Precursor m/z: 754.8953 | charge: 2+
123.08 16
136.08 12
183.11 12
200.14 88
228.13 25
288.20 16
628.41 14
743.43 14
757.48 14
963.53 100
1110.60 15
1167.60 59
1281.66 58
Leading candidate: NLNGFGYDNLILR
Posterior probability: 0.99
Could also be: -
Elemental formula: C68H105N19O20
Precursor mass error: -1.5 ppm
From protein: Eukaryotic translation initiation factor 3 subunit G (CHLRE_06g269450v5, A0A2K3DN75)
Species: Chlamydomonas reinhardtii
Observed mass: 1507.776 Da
Order taken from the database: N1-L2, N3-G4, G6-D8, N9-I11, L12-R13
Fragment ions: 963.53 = y8, 200.14 = a2, 1281.66 = y11, 228.13 = b2, 288.20 = y2, 1110.60 = y9, 628.41 = y5, 136.08 = imm(Y)

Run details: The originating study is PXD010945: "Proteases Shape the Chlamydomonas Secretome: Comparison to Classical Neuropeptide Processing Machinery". The sample originates from Chlamydomonas reinhardtii. The proteins had been digested by trypsin. Instrument for these spectra: Orbitrap Fusion.